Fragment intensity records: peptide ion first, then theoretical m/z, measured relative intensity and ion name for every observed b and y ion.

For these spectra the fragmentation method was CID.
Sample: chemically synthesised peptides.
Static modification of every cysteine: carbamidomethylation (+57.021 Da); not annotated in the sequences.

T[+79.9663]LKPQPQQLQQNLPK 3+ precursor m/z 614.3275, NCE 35
1114.566/1 [b9]
1001.482/14 [b8]
968.552/16 [y8]
873.423/5 [b7]
847.935/4 [b14++]
840.494/21 [y7]
830.481/11 [y14++]
799.409/65 [b13++]
773.939/41 [y13++]
745.364/6 [b6]
742.867/14 [b12++]
727.410/37 [y6]
709.891/89 [y12++]
685.845/7 [b11++]
648.312/12 [b5]
621.816/2 [b10++]
599.351/37 [y5]
597.336/100 [y10++]
557.786/26 [b9++]
548.809/10 [y9++]
520.253/96 [b4]
501.244/30 [b8++]
484.780/17 [y8++]
471.293/10 [y4]
437.215/10 [b7++]
423.200/11 [b3]
420.751/9 [y7++]
373.186/2 [b6++]
364.208/5 [y6++]
357.250/14 [y3]
324.659/2 [b5++]
300.179/1 [y5++]
295.105/4 [b2]
260.630/4 [b4++]
244.166/40 [y2]
236.150/1 [y4++]
212.104/5 [b3++]

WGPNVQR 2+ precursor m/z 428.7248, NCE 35
682.331/4 [b6]
670.363/40 [y6]
613.342/76 [y5]
554.272/4 [b5]
516.289/8 [y4]
402.246/16 [y3]
341.161/4 [b3]
335.685/4 [y6++]
307.174/100 [y5++]
303.178/24 [y2]
244.108/24 [b2]
175.119/20 [y1]

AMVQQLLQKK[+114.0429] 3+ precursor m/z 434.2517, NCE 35
871.536/2 [y6]
784.439/1 [b7]
743.477/2 [y5]
671.354/13 [b6]
630.393/9 [y4]
615.355/6 [y9++]
558.270/9 [b5]
549.835/100 [y8++]
520.800/6 [b9++]
517.309/18 [y3]
500.301/22 [y7++]
389.251/5 [y2]
372.242/6 [y5++]
315.700/11 [y4++]
302.153/7 [b3]
261.156/4 [y1]
259.158/3 [y3++]
203.085/21 [b2]
195.129/1 [y2++]

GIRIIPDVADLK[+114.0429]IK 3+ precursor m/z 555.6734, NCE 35
1163.678/5 [b11]
1112.631/2 [y9]
1050.594/12 [b10]
1015.578/3 [y8]
935.567/7 [b9]
900.551/5 [y7]
864.530/33 [b8]
804.496/2 [y13++]
801.483/68 [y6]
765.462/49 [b7]
759.954/20 [b13++]
730.446/94 [y5]
703.412/14 [b12++]
615.419/40 [y4]
613.361/2 [y10++]
582.343/15 [b11++]
525.801/70 [b10++]
502.335/62 [y3]
468.287/50 [b9++]
450.779/27 [y7++]
440.298/14 [b4]
432.769/100 [b8++]
401.245/35 [y6++]
383.235/7 [b7++]
365.727/6 [y5++]
327.214/5 [b3]
325.721/4 [b6++]
308.213/3 [y4++]
277.195/1 [b5++]
260.197/17 [y2]

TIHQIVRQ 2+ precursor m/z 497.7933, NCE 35
848.510/5 [b7]
780.448/9 [y6]
692.409/4 [b6]
643.389/21 [y5]
593.341/5 [b5]
515.330/11 [y4]
480.257/14 [b4]
447.269/2 [y7++]
424.759/18 [b7++]
402.246/10 [y3]
390.727/100 [y6++]
352.198/12 [b3]
303.178/7 [y2]
147.076/1 [y1]

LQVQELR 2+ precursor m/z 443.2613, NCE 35
772.431/2 [y6]
711.404/2 [b6]
644.373/100 [y5]
598.320/5 [b5]
545.304/30 [y4]
469.277/2 [b4]
417.246/9 [y3]
386.719/8 [y6++]
341.218/13 [b3]
322.690/2 [y5++]
288.203/11 [y2]
242.150/52 [b2]
175.119/4 [y1]

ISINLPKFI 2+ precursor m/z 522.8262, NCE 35
931.561/14 [y8]
913.551/25 [b8]
844.529/28 [y7]
766.482/14 [b7]
731.445/47 [y6]
638.387/2 [b6]
617.402/21 [y5]
541.334/20 [b5]
504.318/100 [y4]
466.284/14 [y8++]
457.279/29 [b8++]
428.250/21 [b4]
422.768/29 [y7++]
407.265/5 [y3]
383.745/3 [b7++]
366.226/2 [y6++]
314.207/3 [b3]
279.170/16 [y2]
201.123/12 [b2]

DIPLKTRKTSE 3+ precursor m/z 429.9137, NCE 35
721.384/2 [y6]
570.840/6 [b10++]
530.311/100 [y9++]
412.753/2 [b7++]
229.118/29 [b2]

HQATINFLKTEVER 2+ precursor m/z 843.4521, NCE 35
1548.838/9 [y13]
1511.785/9 [b13]
1420.779/100 [y12]
1382.743/3 [b12]
1349.742/36 [y11]
1283.674/6 [b11]
1248.695/30 [y10]
1135.611/42 [y9]
1053.584/18 [b9]
1021.568/24 [y8]
925.489/12 [b8]
874.499/21 [y7]
812.405/82 [b7]
774.923/52 [y13++]
761.415/36 [y6]
756.396/6 [b13++]
710.893/9 [y12++]
675.375/9 [y11++]
665.337/15 [b6]
642.341/3 [b11++]
633.320/39 [y5]
624.851/12 [y10++]
568.309/6 [y9++]
551.294/12 [b5]
532.273/9 [y4]
511.287/3 [y8++]
438.210/9 [b4]
403.230/12 [y3]
337.162/3 [b3]
304.162/6 [y2]
266.125/12 [b2]

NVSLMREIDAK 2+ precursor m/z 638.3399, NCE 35
1129.567/11 [b10]
1062.561/15 [y9]
1058.530/100 [b9]
975.529/3 [y8]
943.503/7 [b8]
862.445/5 [y7]
830.419/7 [b7]
731.405/3 [y6]
701.376/1 [b6]
581.318/3 [y10++]
531.784/10 [y9++]
446.261/4 [y4]
333.177/3 [y3]
288.155/2 [y5++]
218.150/26 [y2]
214.119/3 [b2]

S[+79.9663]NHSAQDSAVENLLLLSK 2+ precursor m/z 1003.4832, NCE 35
1859.854/1 [b17]
1772.821/13 [b16]
1659.737/15 [b15]
1587.859/100 [y15]
1546.653/18 [b14]
1500.827/34 [y14]
1433.569/13 [b13]
1429.790/38 [y13]
1320.485/7 [b12]
1301.731/53 [y12]
1206.442/11 [b11]
1186.704/94 [y11]
1099.672/24 [y10]
1077.400/12 [b10]
1028.635/31 [y9]
978.331/9 [b9]
930.430/37 [b17++]
929.567/51 [y8]
919.984/35 [y17++]
907.294/4 [b8]
862.963/75 [y16++]
830.372/18 [b15++]
820.262/36 [b7]
800.524/35 [y7]
794.433/6 [y15++]
773.830/12 [b14++]
750.917/4 [y14++]
717.288/9 [b13++]
715.398/4 [y13++]
705.235/24 [b6]
686.481/12 [y6]
660.746/7 [b12++]
651.369/2 [y12++]
603.725/3 [b11++]
577.177/11 [b5]
573.397/26 [y5]
550.340/1 [y10++]
539.203/4 [b10++]
506.139/5 [b4]
489.669/3 [b9++]
460.313/40 [y4]
419.107/10 [b3]
347.229/31 [y3]

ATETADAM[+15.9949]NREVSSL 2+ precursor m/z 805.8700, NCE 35
1392.606/3 [b13]
1309.605/9 [y12]
1305.574/100 [b12]
1208.558/2 [y11]
1206.505/22 [b11]
1137.521/35 [y10]
1077.463/15 [b10]
1022.494/14 [y9]
951.456/6 [y8]
921.362/7 [b9]
770.351/4 [y14++]
740.323/47 [b14++]
719.828/9 [y13++]
696.807/79 [b13++]
690.378/4 [y6]
660.284/8 [b7]
655.306/3 [y12++]
653.291/54 [b12++]
603.756/26 [b11++]
589.246/10 [b6]
539.235/2 [b10++]
534.277/3 [y5]
474.219/5 [b5]
405.234/4 [y4]
403.182/3 [b4]
306.166/22 [y3]
302.135/2 [b3]